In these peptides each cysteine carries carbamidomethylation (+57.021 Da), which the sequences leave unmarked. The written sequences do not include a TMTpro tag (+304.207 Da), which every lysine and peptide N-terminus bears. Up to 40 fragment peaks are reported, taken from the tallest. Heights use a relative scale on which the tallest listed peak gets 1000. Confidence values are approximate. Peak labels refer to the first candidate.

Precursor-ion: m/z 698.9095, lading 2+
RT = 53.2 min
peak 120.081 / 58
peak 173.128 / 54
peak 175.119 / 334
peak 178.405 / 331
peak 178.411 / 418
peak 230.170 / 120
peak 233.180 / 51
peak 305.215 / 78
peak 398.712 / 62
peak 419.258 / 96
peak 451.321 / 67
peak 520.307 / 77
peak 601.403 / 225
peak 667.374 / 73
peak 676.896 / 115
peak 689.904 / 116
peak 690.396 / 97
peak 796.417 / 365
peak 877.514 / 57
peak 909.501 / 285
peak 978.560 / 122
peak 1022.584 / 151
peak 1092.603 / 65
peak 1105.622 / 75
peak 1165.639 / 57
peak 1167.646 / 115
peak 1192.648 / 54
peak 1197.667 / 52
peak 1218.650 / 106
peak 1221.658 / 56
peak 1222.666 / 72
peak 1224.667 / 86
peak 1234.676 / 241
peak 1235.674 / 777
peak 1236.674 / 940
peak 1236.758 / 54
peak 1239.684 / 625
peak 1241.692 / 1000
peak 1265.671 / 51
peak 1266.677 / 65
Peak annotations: 175.119 y1 +R | 601.403 y5 | 877.514 y7 +FE | 978.560 y8 +T | 419.258 b1 +N | 520.307 b2 +T | 667.374 b3 +F | 796.417 b4 +E | 909.501 b5 +L | 1022.584 b6 +I | 1105.622 b7-H2O | 689.904 parent-H2O++ | 690.396 parent-NH3++ | 120.081 immonium F | 305.215 cleaved tag
ID: NTFELITVR
Probability: 99%
PTMs: only the fixed ones; Mass error: -0.1 ppm; Intensity explained: 28%; Backbone bonds with an ion: 7 of 8; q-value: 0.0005; Measured neutral mass: 1395.804 Da

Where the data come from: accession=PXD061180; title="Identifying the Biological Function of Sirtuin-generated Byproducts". organism=Homo sapiens. The peptides come from proteins digested with trypsin. Instrument and fragmentation method: Orbitrap Fusion Lumos, HCD.